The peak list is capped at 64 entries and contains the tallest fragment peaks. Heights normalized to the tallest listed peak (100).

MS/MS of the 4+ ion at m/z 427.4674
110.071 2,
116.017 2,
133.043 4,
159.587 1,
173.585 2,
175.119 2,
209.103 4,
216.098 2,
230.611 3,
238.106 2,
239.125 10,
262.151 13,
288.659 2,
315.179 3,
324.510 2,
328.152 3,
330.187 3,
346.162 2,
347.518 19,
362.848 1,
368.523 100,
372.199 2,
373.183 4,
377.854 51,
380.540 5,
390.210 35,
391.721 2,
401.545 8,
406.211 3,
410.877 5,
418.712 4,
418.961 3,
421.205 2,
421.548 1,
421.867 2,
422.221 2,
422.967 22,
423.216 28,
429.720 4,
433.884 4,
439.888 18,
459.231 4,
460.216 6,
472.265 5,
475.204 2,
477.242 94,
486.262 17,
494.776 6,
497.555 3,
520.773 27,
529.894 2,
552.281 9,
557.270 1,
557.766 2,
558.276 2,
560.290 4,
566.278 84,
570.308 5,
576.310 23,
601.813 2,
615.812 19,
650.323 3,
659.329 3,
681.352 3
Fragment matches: y1 +R at 175.119, y2 +S at 262.151, y3 +Q at 390.210, y4 +S at 477.242, y4^2 at 239.125, y5 +V at 576.310, y5^2 at 288.659, y9^2 at 560.290, y11^2 +EL at 681.352, b2 +HA at 209.103, b3 +H at 346.162, b3^2 at 173.585, b4 +E at 475.204, b4^2 at 238.106, b7^2 +LRN at 429.720, b8^2 +L at 486.262, b8^3 at 324.510, b9^2 +C[+57.0215] at 566.278, b9^3 at 377.854, b10^2 +V at 615.812, b10^3 at 410.877, b11^2 +S at 659.329, b11^3 at 439.888, y3-H2O at 372.199, y3-NH3 at 373.183, y4-H2O at 459.231, y4-NH3 at 460.216, y4-NH3^2 at 230.611, b3-H2O at 328.152, b7-NH3^2 at 421.205, b9-H2O^2 at 557.270, b9-NH3^2 at 557.766, b11-H2O^2 at 650.323, precursor-H2O^4 at 422.967, precursor-NH3^4 at 423.216, int(SQ) at 216.098, imm. H at 110.071, imm. C(cam) at 133.043
Possible sequences:
1) HAHELRNLC[+57.0215]VSQSR: 99%
Molecular formula: C69H115N27O22S; Error: -1.5 ppm; Cleavages seen: 11 of 13; Residues whose order the peaks leave open: H1-A2, R6-N7

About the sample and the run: Method used for fragmentation: HCD. Source: synthetic peptides.